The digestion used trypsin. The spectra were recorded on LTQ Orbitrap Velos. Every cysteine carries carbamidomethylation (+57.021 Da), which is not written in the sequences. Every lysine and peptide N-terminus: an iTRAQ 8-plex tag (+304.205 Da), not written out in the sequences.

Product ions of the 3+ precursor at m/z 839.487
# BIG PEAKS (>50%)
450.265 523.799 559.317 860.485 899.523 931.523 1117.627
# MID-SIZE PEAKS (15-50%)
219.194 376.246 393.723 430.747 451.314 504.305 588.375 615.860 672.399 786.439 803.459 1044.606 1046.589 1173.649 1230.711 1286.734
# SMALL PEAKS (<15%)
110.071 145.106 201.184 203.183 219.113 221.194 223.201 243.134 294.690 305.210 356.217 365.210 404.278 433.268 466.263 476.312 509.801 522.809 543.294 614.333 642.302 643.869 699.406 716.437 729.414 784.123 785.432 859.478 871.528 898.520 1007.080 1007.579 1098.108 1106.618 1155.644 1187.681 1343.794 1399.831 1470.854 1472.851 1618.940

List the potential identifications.
AGAPAGGLFAILELAGSQHK
Match confidence: almost certain

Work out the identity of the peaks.
- y1, 451.314
- y2, 588.375
- y2^2, 294.690
- y3, 716.437
- y4, 803.459
- y5, 860.485
- y5^2, 430.747
- y6, 931.523
- y6^2, 466.263
- y7, 1044.606
- y7^2, 522.809
- y8, 1173.649
- y9, 1286.734
- y9^2, 643.869
- y11, 1470.854
- y17^2, 1007.080
- b1, 376.246
- b2, 433.268
- b3, 504.305
- b5, 672.399
- b6, 729.414
- b7, 786.439
- b8, 899.523
- b9, 1046.589
- b10, 1117.627
- b11, 1230.711
- b12, 1343.794
- y3-NH3, 699.406
- y4-NH3^2, 393.723
- y8-H2O, 1155.644
- a3, 476.312
- a8, 871.528
- internal FA, 219.113
- internal LE, 243.134
- internal ILE, 356.217
- internal PAGGLF, 543.294
- imm H, 110.071
- tag ion, 305.210
- y17^2+i, 1007.579